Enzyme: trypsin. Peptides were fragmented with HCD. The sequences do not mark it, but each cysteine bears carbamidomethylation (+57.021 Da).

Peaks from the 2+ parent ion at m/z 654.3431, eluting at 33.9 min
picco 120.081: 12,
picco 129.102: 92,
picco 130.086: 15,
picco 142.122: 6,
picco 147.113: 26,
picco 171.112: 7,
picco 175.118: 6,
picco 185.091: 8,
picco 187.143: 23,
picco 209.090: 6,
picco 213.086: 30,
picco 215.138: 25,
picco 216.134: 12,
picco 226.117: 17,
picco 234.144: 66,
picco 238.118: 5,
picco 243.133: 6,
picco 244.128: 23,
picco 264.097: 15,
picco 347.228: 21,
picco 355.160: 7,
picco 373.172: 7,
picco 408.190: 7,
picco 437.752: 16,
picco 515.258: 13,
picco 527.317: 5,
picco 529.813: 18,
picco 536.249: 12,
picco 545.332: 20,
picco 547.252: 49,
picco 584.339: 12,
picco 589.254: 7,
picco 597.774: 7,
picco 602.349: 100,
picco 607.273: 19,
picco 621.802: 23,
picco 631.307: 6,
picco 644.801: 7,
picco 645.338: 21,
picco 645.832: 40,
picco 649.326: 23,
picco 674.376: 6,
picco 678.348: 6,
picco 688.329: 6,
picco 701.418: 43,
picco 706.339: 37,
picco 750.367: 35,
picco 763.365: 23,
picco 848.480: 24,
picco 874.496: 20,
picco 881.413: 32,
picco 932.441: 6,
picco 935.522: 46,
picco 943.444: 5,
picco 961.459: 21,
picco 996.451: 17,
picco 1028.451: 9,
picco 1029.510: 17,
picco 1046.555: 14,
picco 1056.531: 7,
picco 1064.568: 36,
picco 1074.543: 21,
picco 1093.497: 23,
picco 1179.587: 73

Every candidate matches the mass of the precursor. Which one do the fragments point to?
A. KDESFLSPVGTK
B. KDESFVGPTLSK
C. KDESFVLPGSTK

Select B (KDESFVGPTLSK). Tally of matched b and y ions: 9 for A, 17 for B and 11 for C.

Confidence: very high
Marked peaks:
* 602.349 = y6
* 129.102 = y1-H2O
* 1179.587 = y11
* 234.144 = y2
* 935.522 = y9
* 701.418 = y7
* 645.832 = parent-NH3++
* 706.339 = b6
* 1064.568 = y10
* 147.113 = y1
* 215.138 = int TL
* 848.480 = y8
* 244.128 = b2
* 187.143 = int TL-CO
* 763.365 = b7
* 1074.543 = b10
* 347.228 = y3
* 645.338 = parent-H2O++
* 961.459 = b9
* 545.332 = y5
* 607.273 = b5
* 226.117 = b2-H2O
* 130.086 = y1-NH3
* 1046.555 = y10-H2O
* 216.134 = a2
* 120.081 = F immonium
* 584.339 = y6-H2O
* 373.172 = b3
* 355.160 = b3-H2O
* 589.254 = b5-H2O
* 1056.531 = b10-H2O
* 688.329 = b6-H2O
* 678.348 = a6
* 527.317 = y5-H2O
* 943.444 = b9-H2O